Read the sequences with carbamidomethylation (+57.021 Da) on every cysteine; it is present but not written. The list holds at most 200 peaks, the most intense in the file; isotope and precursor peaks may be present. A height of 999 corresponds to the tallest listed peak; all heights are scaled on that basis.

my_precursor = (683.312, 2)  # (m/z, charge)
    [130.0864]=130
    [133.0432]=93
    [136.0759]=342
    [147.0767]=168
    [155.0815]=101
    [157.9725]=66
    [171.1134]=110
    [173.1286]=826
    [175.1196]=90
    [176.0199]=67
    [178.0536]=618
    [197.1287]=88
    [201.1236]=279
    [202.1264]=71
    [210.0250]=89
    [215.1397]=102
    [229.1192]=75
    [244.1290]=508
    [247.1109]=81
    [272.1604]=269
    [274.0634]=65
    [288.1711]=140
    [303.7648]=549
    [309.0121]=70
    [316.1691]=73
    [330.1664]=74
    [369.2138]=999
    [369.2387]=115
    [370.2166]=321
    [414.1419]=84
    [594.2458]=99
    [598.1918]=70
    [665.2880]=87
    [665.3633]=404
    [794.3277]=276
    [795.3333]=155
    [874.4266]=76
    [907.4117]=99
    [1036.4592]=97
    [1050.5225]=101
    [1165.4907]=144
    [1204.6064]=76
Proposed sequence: TVEEIEACMAGR (confidence 99%)
PTMs: only the fixed ones
Molecular formula: C54H92N16O21S2
Intensity explained: 29%
Backbone bonds with an ion: 7 of 11
Protein: Xaa-Pro dipeptidase (PEPD, A0A9L0TT35)
Protein's organism: Equus caballus
Fragment assignments: 173.1286: a(2), 201.1236: b(2), 794.3277: y(7), 795.3333: y(7) M+1, 1165.4907: y(10), 594.2458: y(5), 907.4117: y(8), 1036.4592: y(9), 133.0432: imm. C(cam), 175.1196: y(1), 665.2880: y(6), 330.1664: b(3), 202.1264: b(2) M+1

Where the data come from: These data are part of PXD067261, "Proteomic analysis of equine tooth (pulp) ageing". Organism: Equus caballus. Recorded for this sample: material: dental pulp of cheek tooth; extract: guanidine hydrochloride extract. For digestion, trypsin was used. Instrument of acquisition: Q Exactive HF.